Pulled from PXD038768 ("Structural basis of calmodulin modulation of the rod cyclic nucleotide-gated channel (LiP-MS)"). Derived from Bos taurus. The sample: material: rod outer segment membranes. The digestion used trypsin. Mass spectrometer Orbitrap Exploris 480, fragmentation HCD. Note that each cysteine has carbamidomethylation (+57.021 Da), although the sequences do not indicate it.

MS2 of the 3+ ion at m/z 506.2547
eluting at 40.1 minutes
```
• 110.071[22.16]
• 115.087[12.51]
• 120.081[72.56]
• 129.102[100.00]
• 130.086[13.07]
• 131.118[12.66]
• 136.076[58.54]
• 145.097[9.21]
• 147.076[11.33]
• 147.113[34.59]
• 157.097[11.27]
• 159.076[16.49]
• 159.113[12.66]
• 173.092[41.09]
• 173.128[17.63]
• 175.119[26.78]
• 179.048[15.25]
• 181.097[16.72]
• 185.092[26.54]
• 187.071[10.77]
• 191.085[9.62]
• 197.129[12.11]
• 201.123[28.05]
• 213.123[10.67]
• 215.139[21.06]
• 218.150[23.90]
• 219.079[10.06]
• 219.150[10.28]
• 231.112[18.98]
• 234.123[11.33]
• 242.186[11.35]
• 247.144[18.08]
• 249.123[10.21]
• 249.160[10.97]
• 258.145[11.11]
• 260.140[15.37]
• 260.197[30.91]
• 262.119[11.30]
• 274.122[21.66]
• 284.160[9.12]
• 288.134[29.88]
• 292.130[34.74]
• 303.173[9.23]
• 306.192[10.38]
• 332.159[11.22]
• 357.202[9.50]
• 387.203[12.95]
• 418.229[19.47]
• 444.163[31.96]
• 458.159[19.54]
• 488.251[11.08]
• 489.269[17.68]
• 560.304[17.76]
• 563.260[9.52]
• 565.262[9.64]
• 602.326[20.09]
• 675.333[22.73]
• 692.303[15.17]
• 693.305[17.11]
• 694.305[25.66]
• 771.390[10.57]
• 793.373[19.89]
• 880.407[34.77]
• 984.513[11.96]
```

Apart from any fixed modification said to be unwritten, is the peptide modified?
No modifications to list.

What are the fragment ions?
147.113  y1 +K
218.150  y2 +A
418.229  y4 +AE
489.269  y5 +A
560.304  y6 +A
675.333  y7 +D
242.186  b2 +IK
771.390  b7
129.102  y1-H2O
130.086  y1-NH3
201.123  y2-NH3

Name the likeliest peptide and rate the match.
1. IKVADDEADAAAEAK [0.99]

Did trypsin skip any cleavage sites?
No cut occurred after K2, so the count is 1.

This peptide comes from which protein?
SLC3A2 protein (SLC3A2, Q08DL0), residues 87 to 101.

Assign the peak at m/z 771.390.
m/z 771.390 = b7; the first 7 residues (IKVADDE), charge 1+.

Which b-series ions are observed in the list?
b2 and b7.